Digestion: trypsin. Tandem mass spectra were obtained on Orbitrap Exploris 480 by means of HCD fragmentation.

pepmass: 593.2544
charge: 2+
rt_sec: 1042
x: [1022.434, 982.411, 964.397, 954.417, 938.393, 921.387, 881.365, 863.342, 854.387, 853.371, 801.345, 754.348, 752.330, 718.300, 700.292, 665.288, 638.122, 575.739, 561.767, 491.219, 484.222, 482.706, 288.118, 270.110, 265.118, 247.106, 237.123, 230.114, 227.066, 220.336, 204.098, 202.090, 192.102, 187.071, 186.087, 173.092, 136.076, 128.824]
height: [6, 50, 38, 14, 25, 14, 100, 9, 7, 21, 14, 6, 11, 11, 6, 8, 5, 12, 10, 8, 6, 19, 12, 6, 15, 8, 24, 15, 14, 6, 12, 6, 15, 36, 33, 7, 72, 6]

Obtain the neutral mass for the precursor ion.
Evaluating 2 × (m/z − 1.00728) gives 1184.494 Da.

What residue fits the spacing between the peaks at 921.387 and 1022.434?
The peaks are 101.047 apart, matching threonine (T) with residue mass 101.048.

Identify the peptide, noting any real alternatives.
YTERDSETQG
How sure: 0.99

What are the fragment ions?
immonium Y	136.076
y(2)-18	186.087
y(2)-17	187.071
y(2)	204.098
int TQ	230.114
a(2)	237.123
b(2)-18	247.106
b(2)	265.118
y(3)-17	288.118
b(8)-18^2+	482.706
b(5)	665.288
a(7)	853.371
b(7)	881.365
y(8)	921.387
a(8)	954.417
b(8)-18	964.397
b(8)	982.411
y(9)	1022.434

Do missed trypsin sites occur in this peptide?
The number of missed sites is 1: after R4.

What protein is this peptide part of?
Vitellogenin domain-containing protein (RvY_01091-1, A0A1D1UL60, Ramazzottius varieornatus), residues 2039 to 2048.

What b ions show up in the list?
b2, b5, b7 and b8.

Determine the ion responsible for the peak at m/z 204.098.
The peak at m/z 204.098 comes from y(2), that is, the last 2 residues (QG), charge 1+.